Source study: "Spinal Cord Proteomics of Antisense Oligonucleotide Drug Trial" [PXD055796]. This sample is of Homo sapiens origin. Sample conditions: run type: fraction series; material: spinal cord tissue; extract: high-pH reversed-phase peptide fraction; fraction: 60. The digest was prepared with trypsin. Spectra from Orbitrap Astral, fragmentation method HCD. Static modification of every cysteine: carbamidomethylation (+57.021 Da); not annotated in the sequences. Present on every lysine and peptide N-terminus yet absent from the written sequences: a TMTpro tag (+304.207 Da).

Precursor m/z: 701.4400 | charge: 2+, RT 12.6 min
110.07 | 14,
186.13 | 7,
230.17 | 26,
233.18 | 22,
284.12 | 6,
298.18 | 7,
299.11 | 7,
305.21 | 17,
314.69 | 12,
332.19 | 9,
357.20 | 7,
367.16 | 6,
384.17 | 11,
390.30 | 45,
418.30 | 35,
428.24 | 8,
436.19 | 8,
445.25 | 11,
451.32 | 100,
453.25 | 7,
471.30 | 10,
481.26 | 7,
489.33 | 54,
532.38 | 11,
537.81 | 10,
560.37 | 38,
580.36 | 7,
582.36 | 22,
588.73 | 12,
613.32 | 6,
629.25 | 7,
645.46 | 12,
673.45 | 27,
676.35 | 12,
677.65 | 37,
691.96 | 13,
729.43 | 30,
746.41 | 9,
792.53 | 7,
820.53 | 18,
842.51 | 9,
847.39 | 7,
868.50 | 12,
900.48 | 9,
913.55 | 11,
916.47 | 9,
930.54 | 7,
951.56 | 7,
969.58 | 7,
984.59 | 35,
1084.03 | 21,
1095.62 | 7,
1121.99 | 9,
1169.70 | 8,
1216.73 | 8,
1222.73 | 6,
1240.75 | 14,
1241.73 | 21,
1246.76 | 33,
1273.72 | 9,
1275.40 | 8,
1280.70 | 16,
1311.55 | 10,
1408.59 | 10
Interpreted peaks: {"305.21": "tag ion", "332.19": "int(ALF)", "390.30": "a1+", "418.30": "b1+", "451.32": "y1+", "489.33": "b2+", "532.38": "a3+", "560.37": "b3+", "582.36": "y2+", "645.46": "a4+", "673.45": "b4+", "729.43": "y3+", "792.53": "a5+", "820.53": "b5+", "842.51": "y4+", "913.55": "y5+", "951.56": "b6+", "984.59": "y6+"}
ID: IAALFMK
Match confidence: 0.99
Chemical formula: C54[13C]14H114N10[15N]4O14S
Theoretical neutral mass: 1400.8711 Da
Explained intensity: 48%
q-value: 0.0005
Protein: Small G protein signaling modulator 1 (SGSM1, Q2NKQ1)
Location: 70-76